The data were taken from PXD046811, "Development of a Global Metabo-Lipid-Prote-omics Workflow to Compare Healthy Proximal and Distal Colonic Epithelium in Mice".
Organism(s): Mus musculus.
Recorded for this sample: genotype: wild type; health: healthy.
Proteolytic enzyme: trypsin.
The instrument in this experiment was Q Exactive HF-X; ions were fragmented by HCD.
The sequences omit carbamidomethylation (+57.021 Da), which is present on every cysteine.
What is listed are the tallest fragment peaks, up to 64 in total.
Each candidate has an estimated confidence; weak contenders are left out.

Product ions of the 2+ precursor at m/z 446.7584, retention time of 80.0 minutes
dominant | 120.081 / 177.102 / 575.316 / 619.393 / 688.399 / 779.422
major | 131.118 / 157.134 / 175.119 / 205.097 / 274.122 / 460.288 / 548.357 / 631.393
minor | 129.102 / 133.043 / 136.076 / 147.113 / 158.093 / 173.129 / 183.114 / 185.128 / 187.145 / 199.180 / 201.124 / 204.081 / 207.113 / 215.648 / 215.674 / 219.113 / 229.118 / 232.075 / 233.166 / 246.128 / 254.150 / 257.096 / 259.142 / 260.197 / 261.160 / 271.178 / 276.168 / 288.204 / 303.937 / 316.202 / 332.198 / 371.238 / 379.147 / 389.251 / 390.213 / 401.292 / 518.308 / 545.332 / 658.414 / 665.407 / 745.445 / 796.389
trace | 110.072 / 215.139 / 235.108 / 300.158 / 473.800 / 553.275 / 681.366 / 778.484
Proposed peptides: {"ICAFLLR": "99%"}
Mass error: +2.5 ppm | Share of listed intensity explained: 36% | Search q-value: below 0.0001 | Observed mass: 891.502 Da | Order taken from the database: none
Identified fragments:
m/z 175.119: y1+
m/z 288.204: y2+
m/z 401.292: y3+
m/z 548.357: y4+
m/z 619.393: y5+
m/z 779.422: y6+
m/z 390.213: y6++
m/z 274.122: b2+
m/z 158.093: y1-NH3+
m/z 271.178: y2-NH3+
m/z 246.128: a2+
m/z 332.198: int(AFL)
m/z 379.147: int(CAF)
m/z 120.081: immonium F
m/z 133.043: immonium C(cam)